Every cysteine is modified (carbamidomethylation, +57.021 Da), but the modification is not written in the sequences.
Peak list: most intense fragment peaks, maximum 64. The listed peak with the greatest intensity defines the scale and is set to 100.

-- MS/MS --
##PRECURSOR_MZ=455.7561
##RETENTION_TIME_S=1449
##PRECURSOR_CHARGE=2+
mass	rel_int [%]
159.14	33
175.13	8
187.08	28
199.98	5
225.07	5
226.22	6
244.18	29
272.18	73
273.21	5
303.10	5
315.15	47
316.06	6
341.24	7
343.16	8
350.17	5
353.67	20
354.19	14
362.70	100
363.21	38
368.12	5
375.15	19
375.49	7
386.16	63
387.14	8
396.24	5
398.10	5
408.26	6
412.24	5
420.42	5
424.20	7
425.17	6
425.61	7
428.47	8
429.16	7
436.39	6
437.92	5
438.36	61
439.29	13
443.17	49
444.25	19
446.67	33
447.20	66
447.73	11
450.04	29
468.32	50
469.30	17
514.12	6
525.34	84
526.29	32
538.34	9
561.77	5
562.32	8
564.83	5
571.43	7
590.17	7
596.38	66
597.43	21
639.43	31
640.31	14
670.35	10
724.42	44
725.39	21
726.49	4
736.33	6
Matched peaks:
* 175.13 = y1
* 272.18 = y2
* 468.32 = y4
* 525.34 = y5
* 596.38 = y6
* 724.42 = y7
* 362.70 = y7(2+)
* 412.24 = y8(2+)
* 187.08 = b2
* 315.15 = b3
* 386.16 = b4
* 443.17 = b5
* 639.43 = b7
* 736.33 = b8
* 354.19 = y3-NH3
* 368.12 = b4-H2O
* 159.14 = a2
* 446.67 = parent-H2O(2+)
* 387.14 = b4+i
* 444.25 = b5+i
* 469.30 = y4+i
* 526.29 = y5+i
* 597.43 = y6+i
* 640.31 = b7+i
* 725.39 = y7+i
Possible peptides:
- SVQAGPVPR: 0.99
Elemental formula: C39H67N13O12; Theoretical neutral mass: 909.5032 Da; Intensity explained: 65%; Cleavages seen: 7 of 8; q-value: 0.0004; Species: Prymnesium parvum; Stretches of unproven order: P6-V7

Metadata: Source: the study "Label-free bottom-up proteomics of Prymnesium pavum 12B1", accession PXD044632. Sample: Prymnesium parvum. Proteins were cut into peptides with trypsin. Spectra were recorded on Orbitrap Fusion using CID fragmentation. Fragment tolerance: 0.5 m/z.